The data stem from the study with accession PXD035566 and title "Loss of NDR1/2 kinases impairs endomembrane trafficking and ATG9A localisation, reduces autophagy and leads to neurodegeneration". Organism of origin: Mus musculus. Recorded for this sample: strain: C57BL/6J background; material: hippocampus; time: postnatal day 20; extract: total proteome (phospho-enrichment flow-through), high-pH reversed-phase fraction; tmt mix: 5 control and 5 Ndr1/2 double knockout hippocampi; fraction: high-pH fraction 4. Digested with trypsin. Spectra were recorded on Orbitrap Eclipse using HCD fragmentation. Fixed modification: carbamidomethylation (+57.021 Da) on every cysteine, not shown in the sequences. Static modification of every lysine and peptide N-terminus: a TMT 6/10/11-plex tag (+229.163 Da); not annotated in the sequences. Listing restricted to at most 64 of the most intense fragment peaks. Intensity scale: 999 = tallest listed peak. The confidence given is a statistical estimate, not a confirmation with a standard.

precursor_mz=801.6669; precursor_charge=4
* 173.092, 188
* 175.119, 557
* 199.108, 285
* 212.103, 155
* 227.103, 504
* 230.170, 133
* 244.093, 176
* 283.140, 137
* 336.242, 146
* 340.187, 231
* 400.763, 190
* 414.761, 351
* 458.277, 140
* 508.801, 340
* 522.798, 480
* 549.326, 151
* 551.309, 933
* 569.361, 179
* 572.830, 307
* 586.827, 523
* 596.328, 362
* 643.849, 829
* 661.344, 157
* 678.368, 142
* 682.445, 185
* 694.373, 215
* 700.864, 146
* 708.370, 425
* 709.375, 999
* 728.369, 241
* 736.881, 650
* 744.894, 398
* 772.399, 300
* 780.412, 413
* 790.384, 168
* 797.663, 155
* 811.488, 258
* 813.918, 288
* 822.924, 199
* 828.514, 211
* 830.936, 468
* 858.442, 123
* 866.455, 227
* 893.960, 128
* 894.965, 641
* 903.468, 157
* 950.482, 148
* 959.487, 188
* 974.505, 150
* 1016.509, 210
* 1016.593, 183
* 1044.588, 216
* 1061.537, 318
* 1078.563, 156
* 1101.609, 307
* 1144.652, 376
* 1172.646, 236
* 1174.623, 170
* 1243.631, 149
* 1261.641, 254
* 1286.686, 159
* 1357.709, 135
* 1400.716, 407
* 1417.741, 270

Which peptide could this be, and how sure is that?
RLSLESEGANEGATAAPELSALEEAFRR [almost certain]

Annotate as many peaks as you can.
{"y12^2": 709.375, "b8^2": 551.309, "b10^2": 643.849, "b12^2": 736.881, "y17^2": 894.965, "y1": 175.119, "b9^2": 586.827, "internal PE": 227.103, "b7^2": 522.798, "y15^2": 830.936, "b11^2": 708.370, "y14^2": 780.412, "y12-NH3": 1400.716, "y13^2": 744.894, "a9": 1144.652, "y10^2": 596.328, "b5^2": 414.761, "y9-NH3": 1061.537, "b8": 1101.609, "b13^2": 772.399, "b14-H2O^2": 813.918, "internal PE-CO": 199.108, "y12": 1417.741, "b5-NH3": 811.488, "b12-NH3^2": 728.369, "b9": 1172.646, "internal PEL": 340.187, "y16^2": 866.455, "b7": 1044.588, "b5": 828.514, "y19^2": 1016.509, "b14^2": 822.924, "y18^2": 959.487, "internal AT": 173.092, "b4-NH3": 682.445, "a7": 1016.593, "b3-NH3": 569.361, "internal NE": 244.093, "y10-NH3": 1174.623, "y6-NH3": 790.384, "b10": 1286.686, "y5-NH3": 661.344, "y7-NH3": 903.468, "y9": 1078.563, "y4": 549.326, "y8-NH3": 974.505, "y18-H2O^2": 950.482, "y12-NH3^2": 700.864, "y5": 678.368, "b6^2": 458.277, "cleaved tag": 230.170, "b16^2": 893.960, "b15^2": 858.442}